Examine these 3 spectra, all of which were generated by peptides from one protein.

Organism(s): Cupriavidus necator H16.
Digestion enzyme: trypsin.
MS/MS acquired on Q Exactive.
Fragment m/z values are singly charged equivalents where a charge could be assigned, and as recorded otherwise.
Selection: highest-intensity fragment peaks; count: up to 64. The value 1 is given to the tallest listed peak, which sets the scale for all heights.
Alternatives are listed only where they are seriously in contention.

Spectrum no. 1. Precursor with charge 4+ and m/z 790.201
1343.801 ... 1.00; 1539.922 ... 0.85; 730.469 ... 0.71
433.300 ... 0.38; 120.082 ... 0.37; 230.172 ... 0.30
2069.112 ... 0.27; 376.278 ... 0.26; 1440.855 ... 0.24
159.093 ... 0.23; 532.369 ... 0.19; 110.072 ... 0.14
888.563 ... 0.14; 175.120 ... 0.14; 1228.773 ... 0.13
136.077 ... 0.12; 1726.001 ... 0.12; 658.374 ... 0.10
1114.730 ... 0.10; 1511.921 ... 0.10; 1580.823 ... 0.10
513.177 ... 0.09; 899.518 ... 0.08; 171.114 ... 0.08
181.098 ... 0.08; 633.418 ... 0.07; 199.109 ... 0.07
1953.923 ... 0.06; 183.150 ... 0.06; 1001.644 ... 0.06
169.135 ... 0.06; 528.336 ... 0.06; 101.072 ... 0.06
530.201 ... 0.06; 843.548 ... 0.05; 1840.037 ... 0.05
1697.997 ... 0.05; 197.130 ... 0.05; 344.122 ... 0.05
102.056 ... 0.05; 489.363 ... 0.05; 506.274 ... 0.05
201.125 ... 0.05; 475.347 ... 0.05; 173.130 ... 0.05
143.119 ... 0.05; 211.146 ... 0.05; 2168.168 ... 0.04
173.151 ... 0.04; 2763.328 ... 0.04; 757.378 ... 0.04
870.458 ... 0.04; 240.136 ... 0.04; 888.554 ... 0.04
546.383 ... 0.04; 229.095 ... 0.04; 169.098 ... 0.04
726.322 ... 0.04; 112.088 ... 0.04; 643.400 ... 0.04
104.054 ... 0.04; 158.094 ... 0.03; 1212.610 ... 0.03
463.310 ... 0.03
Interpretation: [TMT6plex]-SVK[TMT6plex]DLINDPVWNNDVFLPTVGK[TMT6plex] (almost certain, 99%)
Peak assignments:
1343.801 ... 1.00 b8; 1539.922 ... 0.85 b10; 730.469 ... 0.71 y5
433.300 ... 0.38 y2; 120.082 ... 0.37 F immonium; 230.172 ... 0.30 tag ion
2069.112 ... 0.27 b14; 376.278 ... 0.26 y1; 1440.855 ... 0.24 b9
159.093 ... 0.23 W immonium; 532.369 ... 0.19 y3; 110.072 ... 0.14 none
888.563 ... 0.14 none; 175.120 ... 0.14 none; 1228.773 ... 0.13 b7
136.077 ... 0.12 none; 1726.001 ... 0.12 b11; 658.374 ... 0.10 none
1114.730 ... 0.10 b6; 1511.921 ... 0.10 a10; 1580.823 ... 0.10 none
513.177 ... 0.09 none; 899.518 ... 0.08 none; 171.114 ... 0.08 PT-CO internal
181.098 ... 0.08 PT-H2O internal; 633.418 ... 0.07 y4; 199.109 ... 0.07 PT internal
1953.923 ... 0.06 none; 183.150 ... 0.06 LP-CO internal; 1001.644 ... 0.06 b5
169.135 ... 0.06 PV-CO internal; 528.336 ... 0.06 none; 101.072 ... 0.06 none
530.201 ... 0.06 WNND internal; 843.548 ... 0.05 y6; 1840.037 ... 0.05 b12
1697.997 ... 0.05 a11; 197.130 ... 0.05 PV internal; 344.122 ... 0.05 NND internal
102.056 ... 0.05 none; 489.363 ... 0.05 none; 506.274 ... 0.05 none
201.125 ... 0.05 TV internal; 475.347 ... 0.05 none; 173.130 ... 0.05 TV-CO internal
143.119 ... 0.05 none; 211.146 ... 0.05 LP internal; 2168.168 ... 0.04 b15
173.151 ... 0.04 none; 2763.328 ... 0.04 none; 757.378 ... 0.04 none
870.458 ... 0.04 none; 240.136 ... 0.04 none; 888.554 ... 0.04 b4
546.383 ... 0.04 none; 229.095 ... 0.04 NN internal; 169.098 ... 0.04 none
726.322 ... 0.04 PVWNND internal; 112.088 ... 0.04 none; 643.400 ... 0.04 none
104.054 ... 0.04 none; 158.094 ... 0.03 none; 1212.610 ... 0.03 none
463.310 ... 0.03 none

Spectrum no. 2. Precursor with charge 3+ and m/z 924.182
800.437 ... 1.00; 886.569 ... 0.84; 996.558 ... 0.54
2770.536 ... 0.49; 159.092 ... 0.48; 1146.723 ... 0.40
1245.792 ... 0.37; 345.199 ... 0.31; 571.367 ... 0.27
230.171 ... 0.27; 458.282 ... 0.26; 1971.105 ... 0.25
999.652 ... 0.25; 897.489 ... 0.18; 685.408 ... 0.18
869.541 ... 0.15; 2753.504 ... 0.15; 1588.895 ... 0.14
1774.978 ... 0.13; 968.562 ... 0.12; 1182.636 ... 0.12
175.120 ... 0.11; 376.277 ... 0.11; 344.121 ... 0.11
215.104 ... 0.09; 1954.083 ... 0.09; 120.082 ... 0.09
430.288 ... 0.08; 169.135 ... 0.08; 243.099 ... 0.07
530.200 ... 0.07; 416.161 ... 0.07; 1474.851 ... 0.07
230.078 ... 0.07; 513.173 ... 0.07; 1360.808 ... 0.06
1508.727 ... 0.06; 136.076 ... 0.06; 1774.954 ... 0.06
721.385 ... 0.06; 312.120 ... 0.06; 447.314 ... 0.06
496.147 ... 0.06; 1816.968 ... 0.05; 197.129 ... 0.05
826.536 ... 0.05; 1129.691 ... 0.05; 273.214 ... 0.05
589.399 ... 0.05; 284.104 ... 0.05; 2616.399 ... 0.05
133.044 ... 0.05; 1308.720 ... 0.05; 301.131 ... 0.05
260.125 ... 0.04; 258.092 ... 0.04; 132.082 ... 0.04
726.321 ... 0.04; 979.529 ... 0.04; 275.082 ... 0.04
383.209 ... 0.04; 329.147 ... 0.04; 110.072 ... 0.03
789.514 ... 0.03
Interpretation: [TMT6plex]-DLINDPVWNNDVFLPTVGK[TMT6plex]R (almost certain, 99%)
Peak assignments:
800.437 ... 1.00 b5; 886.569 ... 0.84 y6; 996.558 ... 0.54 b7
2770.536 ... 0.49 parent; 159.092 ... 0.48 W immonium; 1146.723 ... 0.40 y8
1245.792 ... 0.37 y9; 345.199 ... 0.31 b1; 571.367 ... 0.27 b3
230.171 ... 0.27 tag ion; 458.282 ... 0.26 b2; 1971.105 ... 0.25 y15
999.652 ... 0.25 y7; 897.489 ... 0.18 b6; 685.408 ... 0.18 b4
869.541 ... 0.15 y6-NH3; 2753.504 ... 0.15 none; 1588.895 ... 0.14 y12
1774.978 ... 0.13 y13; 968.562 ... 0.12 a7; 1182.636 ... 0.12 b8
175.120 ... 0.11 y1; 376.277 ... 0.11 none; 344.121 ... 0.11 NND internal
215.104 ... 0.09 DV internal; 1954.083 ... 0.09 y15-NH3; 120.082 ... 0.09 F immonium
430.288 ... 0.08 a2; 169.135 ... 0.08 PV-CO internal; 243.099 ... 0.07 none
530.200 ... 0.07 WNND internal; 416.161 ... 0.07 none; 1474.851 ... 0.07 y11
230.078 ... 0.07 ND internal; 513.173 ... 0.07 none; 1360.808 ... 0.06 y10
1508.727 ... 0.06 b11-NH3; 136.076 ... 0.06 none; 1774.954 ... 0.06 none
721.385 ... 0.06 none; 312.120 ... 0.06 none; 447.314 ... 0.06 none
496.147 ... 0.06 none; 1816.968 ... 0.05 none; 197.129 ... 0.05 PV internal
826.536 ... 0.05 none; 1129.691 ... 0.05 y8-NH3; 273.214 ... 0.05 none
589.399 ... 0.05 y3; 284.104 ... 0.05 none; 2616.399 ... 0.05 none
133.044 ... 0.05 none; 1308.720 ... 0.05 none; 301.131 ... 0.05 WN internal
260.125 ... 0.04 none; 258.092 ... 0.04 none; 132.082 ... 0.04 none
726.321 ... 0.04 PVWNND internal; 979.529 ... 0.04 b7-NH3; 275.082 ... 0.04 none
383.209 ... 0.04 PVW internal; 329.147 ... 0.04 NDV internal; 110.072 ... 0.03 none
789.514 ... 0.03 y5

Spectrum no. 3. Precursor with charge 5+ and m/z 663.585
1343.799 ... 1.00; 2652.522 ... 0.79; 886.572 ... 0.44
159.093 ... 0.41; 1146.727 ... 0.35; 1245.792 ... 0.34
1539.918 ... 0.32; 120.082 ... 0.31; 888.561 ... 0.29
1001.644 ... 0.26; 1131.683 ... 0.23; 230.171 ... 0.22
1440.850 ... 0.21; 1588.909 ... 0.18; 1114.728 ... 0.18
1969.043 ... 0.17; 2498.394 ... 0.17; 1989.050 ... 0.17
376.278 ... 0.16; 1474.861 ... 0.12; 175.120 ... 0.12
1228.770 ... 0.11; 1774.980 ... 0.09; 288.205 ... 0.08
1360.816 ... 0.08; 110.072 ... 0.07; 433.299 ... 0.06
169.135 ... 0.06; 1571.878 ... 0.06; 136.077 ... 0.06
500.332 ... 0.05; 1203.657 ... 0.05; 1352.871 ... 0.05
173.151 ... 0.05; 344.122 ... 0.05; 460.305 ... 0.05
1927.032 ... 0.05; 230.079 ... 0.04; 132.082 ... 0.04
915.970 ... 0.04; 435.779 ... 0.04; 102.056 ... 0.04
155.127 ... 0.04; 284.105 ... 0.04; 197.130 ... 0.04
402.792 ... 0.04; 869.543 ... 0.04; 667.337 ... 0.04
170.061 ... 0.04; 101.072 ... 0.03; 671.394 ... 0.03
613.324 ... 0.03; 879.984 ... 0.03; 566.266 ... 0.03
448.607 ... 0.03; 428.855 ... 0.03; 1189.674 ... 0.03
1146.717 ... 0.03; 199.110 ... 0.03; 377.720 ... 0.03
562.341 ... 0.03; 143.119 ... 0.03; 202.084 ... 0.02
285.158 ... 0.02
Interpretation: [TMT6plex]-SVK[TMT6plex]DLINDPVWNNDVFLPTVGK[TMT6plex]R (almost certain, 99%)
Peak assignments:
1343.799 ... 1.00 b8; 2652.522 ... 0.79 none; 886.572 ... 0.44 y6
159.093 ... 0.41 W immonium; 1146.727 ... 0.35 none; 1245.792 ... 0.34 y9
1539.918 ... 0.32 b10; 120.082 ... 0.31 F immonium; 888.561 ... 0.29 b4
1001.644 ... 0.26 b5; 1131.683 ... 0.23 none; 230.171 ... 0.22 tag ion
1440.850 ... 0.21 b9; 1588.909 ... 0.18 y12; 1114.728 ... 0.18 b6
1969.043 ... 0.17 none; 2498.394 ... 0.17 none; 1989.050 ... 0.17 none
376.278 ... 0.16 none; 1474.861 ... 0.12 y11; 175.120 ... 0.12 y1
1228.770 ... 0.11 b7; 1774.980 ... 0.09 y13; 288.205 ... 0.08 none
1360.816 ... 0.08 y10; 110.072 ... 0.07 none; 433.299 ... 0.06 none
169.135 ... 0.06 PV-CO internal; 1571.878 ... 0.06 y12-NH3; 136.077 ... 0.06 none
500.332 ... 0.05 y7++; 1203.657 ... 0.05 none; 1352.871 ... 0.05 none
173.151 ... 0.05 none; 344.122 ... 0.05 NND internal; 460.305 ... 0.05 none
1927.032 ... 0.05 none; 230.079 ... 0.04 ND internal; 132.082 ... 0.04 none
915.970 ... 0.04 none; 435.779 ... 0.04 b4-H2O++; 102.056 ... 0.04 none
155.127 ... 0.04 none; 284.105 ... 0.04 none; 197.130 ... 0.04 PV internal
402.792 ... 0.04 none; 869.543 ... 0.04 y6-NH3; 667.337 ... 0.04 none
170.061 ... 0.04 none; 101.072 ... 0.03 none; 671.394 ... 0.03 none
613.324 ... 0.03 none; 879.984 ... 0.03 none; 566.266 ... 0.03 none
448.607 ... 0.03 none; 428.855 ... 0.03 none; 1189.674 ... 0.03 none
1146.717 ... 0.03 y8; 199.110 ... 0.03 PT internal; 377.720 ... 0.03 none
562.341 ... 0.03 none; 143.119 ... 0.03 none; 202.084 ... 0.02 ND-CO internal
285.158 ... 0.02 none

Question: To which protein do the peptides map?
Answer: Malate dehydrogenase (mdh, Q0K8F5).

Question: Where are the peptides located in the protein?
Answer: SVKDLINDPVWNNDVFLPTVGK (205-226), SVKDLINDPVWNNDVFLPTVGKR (205-227), DLINDPVWNNDVFLPTVGKR (208-227).

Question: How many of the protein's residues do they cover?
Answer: 23 out of 327 residues (7%).